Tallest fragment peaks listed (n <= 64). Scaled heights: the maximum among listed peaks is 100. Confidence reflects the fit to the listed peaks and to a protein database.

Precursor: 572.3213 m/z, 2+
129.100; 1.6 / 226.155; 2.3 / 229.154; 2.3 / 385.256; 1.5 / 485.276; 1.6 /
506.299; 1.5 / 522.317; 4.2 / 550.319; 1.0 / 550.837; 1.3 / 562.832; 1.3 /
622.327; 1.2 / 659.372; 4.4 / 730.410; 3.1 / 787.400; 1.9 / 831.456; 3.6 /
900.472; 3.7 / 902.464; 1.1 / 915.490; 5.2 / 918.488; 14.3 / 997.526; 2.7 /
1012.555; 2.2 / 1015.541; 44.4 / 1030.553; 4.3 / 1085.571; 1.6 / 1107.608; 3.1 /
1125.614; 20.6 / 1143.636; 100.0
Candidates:
- KPSTAHHRPL (confident)
Formula: C50H82N18O13
Precursor mass error: -2.5 ppm
Matched intensity: 82%
Bond coverage: 8 of 9
Organism: Homo sapiens
Order taken from the database: P9-L10
Peak identities: 229.154 is y2, 385.256 is y3, 522.317 is y4, 659.372 is y5, 730.410 is y6, 831.456 is y7, 918.488 is y8, 1015.541 is y9, 226.155 is b2, 485.276 is b5, 622.327 is b6, 915.490 is b8, 900.472 is y8-H2O, 997.526 is y9-H2O, 1143.636 is prec

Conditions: Species of origin: Homo sapiens. The sample: strain: C1R.B*07:02; material: B-lymphoblastoid cells; genotype: transfected with HLA-B*07:02; treatment: uninfected; extract: HLA class I peptides immunopurified with W6/32 antibody; fraction: pool 7. No digest: the peptides were measured without adding a protease. The measurements were made on Q Exactive.